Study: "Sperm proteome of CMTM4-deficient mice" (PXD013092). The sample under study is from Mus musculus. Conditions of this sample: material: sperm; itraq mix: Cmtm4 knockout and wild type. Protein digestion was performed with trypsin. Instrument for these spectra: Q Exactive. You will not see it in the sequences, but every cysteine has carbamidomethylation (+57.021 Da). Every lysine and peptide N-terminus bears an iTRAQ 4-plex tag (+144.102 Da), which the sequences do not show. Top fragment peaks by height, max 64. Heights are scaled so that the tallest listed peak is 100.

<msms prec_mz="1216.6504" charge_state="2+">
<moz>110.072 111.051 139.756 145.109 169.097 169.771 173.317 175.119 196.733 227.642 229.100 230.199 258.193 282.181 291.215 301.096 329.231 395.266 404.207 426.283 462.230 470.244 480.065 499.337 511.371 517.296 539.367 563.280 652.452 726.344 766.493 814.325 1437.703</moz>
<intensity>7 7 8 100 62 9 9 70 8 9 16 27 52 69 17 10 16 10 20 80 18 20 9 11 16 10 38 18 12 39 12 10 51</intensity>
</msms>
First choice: IPALLNTQPMLQLEYTATDR [98%]
Monoisotopic mass: 2431.2903 Da | Matched intensity: 81% | Cleavages seen: 10 of 19 | Protein's organism: Mus musculus | Measured neutral mass: 2431.286 Da
Fragment matches: y1 = 175.119, y4 = 462.230, y5 = 563.280, y6 = 726.344, y12 = 1437.703, b1 = 258.193, b3 = 426.283, b4 = 539.367, b5 = 652.452, b6 = 766.493, a1 = 230.199, a4 = 511.371, int. PA = 169.097, int. PM = 229.100, int. PAL = 282.181, int. PALL = 395.266, int. QPML = 470.244, intact tag = 145.109